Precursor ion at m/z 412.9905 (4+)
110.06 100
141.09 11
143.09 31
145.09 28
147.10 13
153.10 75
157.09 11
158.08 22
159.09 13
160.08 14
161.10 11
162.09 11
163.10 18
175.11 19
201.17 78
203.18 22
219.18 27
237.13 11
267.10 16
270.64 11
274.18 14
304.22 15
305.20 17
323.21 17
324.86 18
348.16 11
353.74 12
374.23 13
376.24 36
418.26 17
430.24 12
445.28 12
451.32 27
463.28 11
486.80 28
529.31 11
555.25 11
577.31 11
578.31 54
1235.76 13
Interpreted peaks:
m/z 304.22: y2(2+)
m/z 324.86: y5(3+)
m/z 353.74: y3(2+)
m/z 418.26: y4(2+)
m/z 445.28: b2-H2O
m/z 451.32: y1
m/z 463.28: b2
m/z 486.80: y5(2+)
m/z 578.31: b3
Plausible peptides:
#1 (itraq8)-ASDVHEVRK(itraq8) (strong)
Chemical formula: C57[13C]14H121N21[15N]2O21; Calculated monoisotopic mass: 1647.9518 Da; Precursor mass error: -11.4 ppm; Share of listed intensity explained: 21%; Backbone bonds with an ion: 7 of 8; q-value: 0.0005; Neutral mass: 1647.933 Da; Residues the ladder does not order: A1-S2

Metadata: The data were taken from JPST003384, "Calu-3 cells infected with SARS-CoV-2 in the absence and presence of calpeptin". The sample comes from Homo sapiens. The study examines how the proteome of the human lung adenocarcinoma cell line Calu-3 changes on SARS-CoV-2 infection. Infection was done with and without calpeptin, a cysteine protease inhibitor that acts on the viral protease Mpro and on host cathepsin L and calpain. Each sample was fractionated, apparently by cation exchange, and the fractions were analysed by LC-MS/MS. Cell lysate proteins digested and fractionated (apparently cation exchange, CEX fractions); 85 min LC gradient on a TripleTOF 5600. Proteolysis: trypsin. Analysis was carried out on TripleTOF 5600.